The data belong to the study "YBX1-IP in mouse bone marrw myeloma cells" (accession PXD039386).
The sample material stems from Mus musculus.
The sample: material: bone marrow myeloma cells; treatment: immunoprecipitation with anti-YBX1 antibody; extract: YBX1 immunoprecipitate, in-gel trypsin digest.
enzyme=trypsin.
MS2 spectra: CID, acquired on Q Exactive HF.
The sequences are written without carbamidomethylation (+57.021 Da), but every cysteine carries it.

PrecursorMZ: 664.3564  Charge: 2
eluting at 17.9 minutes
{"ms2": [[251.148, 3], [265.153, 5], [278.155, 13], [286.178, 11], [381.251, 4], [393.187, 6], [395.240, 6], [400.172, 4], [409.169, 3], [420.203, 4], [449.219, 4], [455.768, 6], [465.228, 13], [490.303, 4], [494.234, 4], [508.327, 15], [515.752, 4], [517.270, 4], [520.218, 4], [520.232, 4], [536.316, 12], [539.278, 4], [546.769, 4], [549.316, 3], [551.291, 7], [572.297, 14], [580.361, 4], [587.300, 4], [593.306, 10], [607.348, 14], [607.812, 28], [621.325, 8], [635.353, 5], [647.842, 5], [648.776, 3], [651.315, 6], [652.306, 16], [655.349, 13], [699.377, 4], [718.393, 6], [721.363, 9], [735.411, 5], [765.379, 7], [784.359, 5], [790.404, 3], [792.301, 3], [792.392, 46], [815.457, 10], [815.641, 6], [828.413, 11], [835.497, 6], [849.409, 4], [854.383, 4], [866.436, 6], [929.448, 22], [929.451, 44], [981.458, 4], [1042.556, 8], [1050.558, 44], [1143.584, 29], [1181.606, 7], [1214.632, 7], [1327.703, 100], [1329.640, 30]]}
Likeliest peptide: IATLHAQVTDMK - 99%
Modifications: none | Elemental formula: C57H98N16O18S | Error: +1.3 ppm | Share of listed intensity explained: 65% | Bonds covered: 11 of 11 | Protein match: Myosin-9 (Myh9, Q8VDD5) | Residues: 1359-1370 | Species: Mus musculus | Specificity: one end was not made by the enzyme | Order taken from the database: none
Fragment assignments:
278.155	y2
393.187	y3
494.234	y4
593.306	y5
721.363	y6
792.392	y7
929.451	y8
465.228	y8++
1042.556	y9
1143.584	y10
572.297	y10++
1214.632	y11
607.812	y11++
286.178	b3
536.316	b5
607.348	b6
735.411	b7
1050.558	b10
1181.606	b11
381.251	b4-H2O
718.393	b7-NH3
517.270	b10-NH3++
508.327	a5
655.349	precursor-H2O++
1327.703	precursor